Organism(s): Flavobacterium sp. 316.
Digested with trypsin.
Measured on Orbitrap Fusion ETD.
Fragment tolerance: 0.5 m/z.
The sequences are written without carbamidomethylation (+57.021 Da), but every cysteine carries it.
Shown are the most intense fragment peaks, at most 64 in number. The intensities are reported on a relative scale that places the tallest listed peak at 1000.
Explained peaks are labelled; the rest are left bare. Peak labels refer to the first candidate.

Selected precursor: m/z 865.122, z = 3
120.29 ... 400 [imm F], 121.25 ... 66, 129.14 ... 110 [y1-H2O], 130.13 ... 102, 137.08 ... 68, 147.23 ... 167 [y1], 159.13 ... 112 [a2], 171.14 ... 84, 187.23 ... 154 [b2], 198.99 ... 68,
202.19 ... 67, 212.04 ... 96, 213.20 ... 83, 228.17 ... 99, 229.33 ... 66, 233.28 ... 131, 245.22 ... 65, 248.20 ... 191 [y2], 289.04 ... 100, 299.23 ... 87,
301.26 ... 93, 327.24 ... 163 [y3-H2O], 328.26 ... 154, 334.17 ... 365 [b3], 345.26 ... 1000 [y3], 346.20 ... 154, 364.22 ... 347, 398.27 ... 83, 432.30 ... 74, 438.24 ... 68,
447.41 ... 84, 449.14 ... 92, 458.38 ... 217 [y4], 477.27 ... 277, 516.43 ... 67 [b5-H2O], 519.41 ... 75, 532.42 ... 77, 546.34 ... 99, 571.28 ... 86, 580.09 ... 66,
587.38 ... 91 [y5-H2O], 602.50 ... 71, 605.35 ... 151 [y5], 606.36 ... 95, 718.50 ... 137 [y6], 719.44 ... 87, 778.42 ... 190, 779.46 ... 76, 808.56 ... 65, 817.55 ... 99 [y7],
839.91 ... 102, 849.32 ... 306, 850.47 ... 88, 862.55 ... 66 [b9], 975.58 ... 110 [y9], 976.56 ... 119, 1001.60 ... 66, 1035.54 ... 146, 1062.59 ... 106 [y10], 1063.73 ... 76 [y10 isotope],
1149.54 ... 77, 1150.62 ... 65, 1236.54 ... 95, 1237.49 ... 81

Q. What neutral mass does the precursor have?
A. Computed: 2592.344 Da. Method: (m/z − 1.00728) × 3.

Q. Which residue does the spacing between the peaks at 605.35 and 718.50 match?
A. The gap equals 113.15 and corresponds to leucine or isoleucine (L/I), which has a residue mass of 113.08.

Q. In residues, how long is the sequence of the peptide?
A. Length: 26 residues.

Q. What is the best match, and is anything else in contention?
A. DAFLSGTGLVGPNSSQSGTVIFIPTK
Probability: 99%

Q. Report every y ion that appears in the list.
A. y1, y2, y3, y4, y5, y6, y7, y9 and y10.